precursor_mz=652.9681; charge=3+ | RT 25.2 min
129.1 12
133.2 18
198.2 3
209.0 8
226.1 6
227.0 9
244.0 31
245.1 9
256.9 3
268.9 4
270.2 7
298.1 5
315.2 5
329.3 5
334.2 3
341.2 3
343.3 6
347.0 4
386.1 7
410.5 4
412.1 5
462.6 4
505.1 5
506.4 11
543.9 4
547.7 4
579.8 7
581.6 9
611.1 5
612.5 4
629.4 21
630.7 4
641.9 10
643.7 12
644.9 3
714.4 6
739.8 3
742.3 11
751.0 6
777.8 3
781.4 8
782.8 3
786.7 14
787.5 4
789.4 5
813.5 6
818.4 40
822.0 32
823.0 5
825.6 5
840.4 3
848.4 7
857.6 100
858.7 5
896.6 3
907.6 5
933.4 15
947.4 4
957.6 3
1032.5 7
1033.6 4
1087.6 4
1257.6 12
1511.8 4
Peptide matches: {"DQAAAENPKVDPTDESNR": "99%"}
PTMs: none
Chemical formula: C78H125N25O34
Error: +0.2 ppm
Intensity explained: 55%
Bond coverage: 8 of 17
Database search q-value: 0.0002
Protein's organism: Methylorubrum extorquens
Observed mass: 1955.882 Da
Order taken from the database: D1-Q2, E6-N7, P8-K9, P12-R18
Ion assignments:
- 818.4: y7
- 933.4: y8
- 1032.5: y9
- 1257.6: y11
- 629.4: y11++
- 751.0: y13++
- 786.7: y14++
- 822.0: y15++
- 857.6: y16++
- 244.0: b2
- 315.2: b3
- 386.1: b4
- 226.1: b2-H2O
- 227.0: b2-NH3
- 298.1: b3-NH3
- 742.3: y13-H2O++ or y13-NH3++
- 1033.6: y9 isotope

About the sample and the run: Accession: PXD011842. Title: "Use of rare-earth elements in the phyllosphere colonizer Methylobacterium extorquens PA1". The material is from Methylorubrum extorquens PA1. Protease for the digest: trypsin. Run on Orbitrap Fusion, fragmented with HCD. The fragment scans are low resolution (about ±0.5 m/z).